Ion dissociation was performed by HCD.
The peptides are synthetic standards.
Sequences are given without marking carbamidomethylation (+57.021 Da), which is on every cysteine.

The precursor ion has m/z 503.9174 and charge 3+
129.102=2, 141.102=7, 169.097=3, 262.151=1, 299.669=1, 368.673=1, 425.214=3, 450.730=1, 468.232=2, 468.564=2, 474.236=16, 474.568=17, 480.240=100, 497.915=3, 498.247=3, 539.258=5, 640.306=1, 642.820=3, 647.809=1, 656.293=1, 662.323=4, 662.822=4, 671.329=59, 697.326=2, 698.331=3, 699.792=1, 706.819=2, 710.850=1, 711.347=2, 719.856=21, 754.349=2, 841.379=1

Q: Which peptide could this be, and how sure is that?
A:
* APGSRLSSGGTNYSR (confidence 99%)

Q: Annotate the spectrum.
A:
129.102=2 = ?, 141.102=7 = a2+, 169.097=3 = b2+, 262.151=1 = y2+, 299.669=1 = ?, 368.673=1 = y7-H2O++, 425.214=3 = y3+, 450.730=1 = ?, 468.232=2 = ?, 468.564=2 = ?, 474.236=16 = ?, 474.568=17 = ?, 480.240=100 = y14+++, 497.915=3 = parent-H2O+++, 498.247=3 = parent-NH3+++, 539.258=5 = y4+, 640.306=1 = y5+, 642.820=3 = y12++, 647.809=1 = ?, 656.293=1 = ?, 662.323=4 = y13-H2O++, 662.822=4 = y13-NH3++, 671.329=59 = y13++, 697.326=2 = y6+, 698.331=3 = ?, 699.792=1 = ?, 706.819=2 = ?, 710.850=1 = y14-H2O++, 711.347=2 = y14-NH3++, 719.856=21 = y14++, 754.349=2 = y7+, 841.379=1 = y8+